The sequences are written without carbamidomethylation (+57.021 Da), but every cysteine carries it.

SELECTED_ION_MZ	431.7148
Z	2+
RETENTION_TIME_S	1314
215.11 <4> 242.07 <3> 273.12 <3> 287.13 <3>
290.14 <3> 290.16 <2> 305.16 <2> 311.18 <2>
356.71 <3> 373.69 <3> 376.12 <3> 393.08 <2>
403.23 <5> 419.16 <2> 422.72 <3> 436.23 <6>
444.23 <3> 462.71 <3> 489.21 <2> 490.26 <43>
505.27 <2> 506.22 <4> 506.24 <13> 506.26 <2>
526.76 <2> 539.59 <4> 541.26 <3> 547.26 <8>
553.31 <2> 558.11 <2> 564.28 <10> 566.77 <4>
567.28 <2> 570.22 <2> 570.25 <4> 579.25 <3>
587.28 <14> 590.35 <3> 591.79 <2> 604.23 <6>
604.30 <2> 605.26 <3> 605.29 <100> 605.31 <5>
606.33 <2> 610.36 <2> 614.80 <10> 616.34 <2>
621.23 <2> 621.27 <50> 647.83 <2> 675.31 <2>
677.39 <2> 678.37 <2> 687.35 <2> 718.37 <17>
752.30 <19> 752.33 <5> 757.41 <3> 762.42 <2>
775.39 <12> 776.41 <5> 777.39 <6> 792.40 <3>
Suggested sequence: SGLDSLDR
Confidence: very strong, 99%
Modified residues: none; Calculated monoisotopic mass: 861.4192 Da; Precursor mass error: -4.8 ppm; Backbone bonds with an ion: 6 of 7; Source protein: Holliday junction branch migration complex subunit RuvB (ruvB, B8H454); Protein's organism: Caulobacter vibrioides; Neutral mass: 861.415 Da; Peptide ends: one end was not made by the enzyme
Peak labels: 273.12 y(2)-NH3, 290.14 y(2), 403.23 y(3), 490.26 y(4), 587.28 y(5)-H2O, 605.29 y(5), 718.37 y(6), 775.39 y(7)

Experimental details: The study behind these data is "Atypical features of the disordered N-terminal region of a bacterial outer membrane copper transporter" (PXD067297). Taxon: Caulobacter vibrioides NA1000. Sample details: strain: NA1000; medium: PYE. The enzyme used for digestion was trypsin. The data come from timsTOF Pro.